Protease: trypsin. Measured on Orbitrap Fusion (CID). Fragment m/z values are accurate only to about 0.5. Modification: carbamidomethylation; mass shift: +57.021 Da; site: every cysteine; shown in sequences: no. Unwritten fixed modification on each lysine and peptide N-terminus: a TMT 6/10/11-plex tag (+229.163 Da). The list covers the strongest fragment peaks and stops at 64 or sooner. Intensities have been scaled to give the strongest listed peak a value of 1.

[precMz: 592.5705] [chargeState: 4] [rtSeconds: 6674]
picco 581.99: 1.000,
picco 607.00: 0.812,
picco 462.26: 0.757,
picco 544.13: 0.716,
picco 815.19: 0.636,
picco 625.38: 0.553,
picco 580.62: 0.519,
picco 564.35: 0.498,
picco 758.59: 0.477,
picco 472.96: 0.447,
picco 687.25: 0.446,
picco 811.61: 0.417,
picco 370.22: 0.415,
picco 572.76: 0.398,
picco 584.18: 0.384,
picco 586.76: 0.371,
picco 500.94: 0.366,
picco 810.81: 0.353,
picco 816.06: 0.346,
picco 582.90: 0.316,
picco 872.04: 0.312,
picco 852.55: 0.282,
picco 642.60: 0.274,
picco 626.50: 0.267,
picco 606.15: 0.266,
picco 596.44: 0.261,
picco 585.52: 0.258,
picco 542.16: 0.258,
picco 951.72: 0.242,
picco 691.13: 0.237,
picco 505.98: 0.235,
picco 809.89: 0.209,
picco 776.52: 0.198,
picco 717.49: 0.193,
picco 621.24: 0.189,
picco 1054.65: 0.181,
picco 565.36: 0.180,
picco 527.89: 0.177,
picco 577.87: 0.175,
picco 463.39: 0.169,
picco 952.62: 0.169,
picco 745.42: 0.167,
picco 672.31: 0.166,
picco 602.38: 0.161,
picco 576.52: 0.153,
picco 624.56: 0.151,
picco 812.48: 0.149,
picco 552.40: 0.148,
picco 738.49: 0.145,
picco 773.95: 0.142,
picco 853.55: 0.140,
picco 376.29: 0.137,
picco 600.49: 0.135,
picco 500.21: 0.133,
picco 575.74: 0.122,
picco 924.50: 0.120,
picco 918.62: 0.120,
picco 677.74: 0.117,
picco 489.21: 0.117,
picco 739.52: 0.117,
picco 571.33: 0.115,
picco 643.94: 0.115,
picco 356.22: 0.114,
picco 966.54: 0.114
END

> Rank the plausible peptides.
WSVHIAMHPQVNIYSVTR (prob. 99%)

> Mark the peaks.
462.26: y4
463.39: y4 isotope
527.89: b7++
581.99: b13+++
596.44: b8++
602.38: b3
625.38: y5
626.50: y5 isotope
738.49: y6
758.59: y13++ or b11++
815.19: y14++
852.55: y7 or b5
872.04: b13++
951.72: y8
952.62: y8 isotope
1054.65: b7